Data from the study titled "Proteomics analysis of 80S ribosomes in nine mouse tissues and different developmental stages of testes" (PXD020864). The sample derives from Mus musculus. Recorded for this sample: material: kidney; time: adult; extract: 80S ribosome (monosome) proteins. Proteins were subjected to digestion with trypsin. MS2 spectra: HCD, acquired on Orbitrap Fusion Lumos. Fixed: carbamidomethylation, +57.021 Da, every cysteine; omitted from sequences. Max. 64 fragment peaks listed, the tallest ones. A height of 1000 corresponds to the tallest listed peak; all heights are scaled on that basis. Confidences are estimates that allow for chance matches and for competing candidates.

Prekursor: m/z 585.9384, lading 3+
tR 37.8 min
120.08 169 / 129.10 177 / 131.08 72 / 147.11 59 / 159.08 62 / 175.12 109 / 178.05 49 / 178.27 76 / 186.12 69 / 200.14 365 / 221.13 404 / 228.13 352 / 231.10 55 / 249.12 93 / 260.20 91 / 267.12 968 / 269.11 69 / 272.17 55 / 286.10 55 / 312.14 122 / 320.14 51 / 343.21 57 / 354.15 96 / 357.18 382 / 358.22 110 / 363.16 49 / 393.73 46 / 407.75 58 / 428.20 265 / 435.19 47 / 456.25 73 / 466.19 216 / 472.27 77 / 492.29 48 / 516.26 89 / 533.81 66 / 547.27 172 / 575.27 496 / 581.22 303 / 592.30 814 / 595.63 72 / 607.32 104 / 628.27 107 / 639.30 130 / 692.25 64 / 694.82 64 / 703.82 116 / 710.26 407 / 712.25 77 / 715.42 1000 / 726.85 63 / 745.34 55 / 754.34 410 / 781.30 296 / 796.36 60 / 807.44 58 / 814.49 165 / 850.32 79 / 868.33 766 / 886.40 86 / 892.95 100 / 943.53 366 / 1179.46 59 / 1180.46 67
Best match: TFTEMDSHEEKVFR [strong]
Elemental formula: C76H114N20O26S
Theoretical neutral mass: 1754.7934 Da
Order not fixed by the main ion series: T1-F2, M5-D6, S7-H8, E9-F13
Fragment annotation:
- imm(F), 120.08
- y(1), 175.12
- a(2), 221.13
- b(2), 249.12
- b(8)-H2O²⁺, 466.19
- y(8)²⁺, 516.26
- y(10)²⁺, 639.30
- y(11)-H2O²⁺, 694.82
- y(11)²⁺, 703.82
- y(12)-H2O²⁺, 745.34
- y(12)²⁺, 754.34
- y(6), 807.44